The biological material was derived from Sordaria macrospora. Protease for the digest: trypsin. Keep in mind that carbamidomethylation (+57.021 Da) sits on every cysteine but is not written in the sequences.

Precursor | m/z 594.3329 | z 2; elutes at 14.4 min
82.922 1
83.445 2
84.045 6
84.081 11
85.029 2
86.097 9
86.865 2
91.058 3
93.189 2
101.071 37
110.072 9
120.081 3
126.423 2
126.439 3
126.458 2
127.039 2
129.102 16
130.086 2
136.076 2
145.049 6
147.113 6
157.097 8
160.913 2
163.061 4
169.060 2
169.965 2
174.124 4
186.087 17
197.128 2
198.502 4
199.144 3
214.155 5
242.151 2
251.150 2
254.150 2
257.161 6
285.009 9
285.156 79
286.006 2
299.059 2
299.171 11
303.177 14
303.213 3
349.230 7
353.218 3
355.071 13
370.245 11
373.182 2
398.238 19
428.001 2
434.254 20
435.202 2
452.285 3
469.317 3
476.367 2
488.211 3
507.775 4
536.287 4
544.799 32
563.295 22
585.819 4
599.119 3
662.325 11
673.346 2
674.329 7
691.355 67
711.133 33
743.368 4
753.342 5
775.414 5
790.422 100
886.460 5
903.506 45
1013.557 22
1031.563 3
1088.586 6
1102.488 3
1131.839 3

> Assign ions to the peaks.
147.113 y1 | 303.213 y2 | 434.254 y3 | 563.295 y4 | 691.355 y5 | 790.422 y6 | 903.506 y7 | 1031.563 y8 | 1088.586 y9 | 544.799 y9^2 | 157.097 b2 | 285.156 b3 | 398.238 b4 | 130.086 y1-NH3 | 673.346 y5-H2O | 674.329 y5-NH3 | 1013.557 y8-H2O | 507.775 y8-NH3^2 | 536.287 y9-NH3^2 | 129.102 a2 | 257.161 a3 | 370.245 a4 | 585.819 p-NH3^2 | 186.087 internal GQ | 214.155 internal QI-CO | 242.151 internal QI | 299.171 internal GQI | 84.045 Imm-E-H2O | 84.081 Imm-K-NH3 | 86.097 Imm-L/I | 101.071 Imm-Q

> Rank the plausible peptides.
VGQIVQEMRK (99%)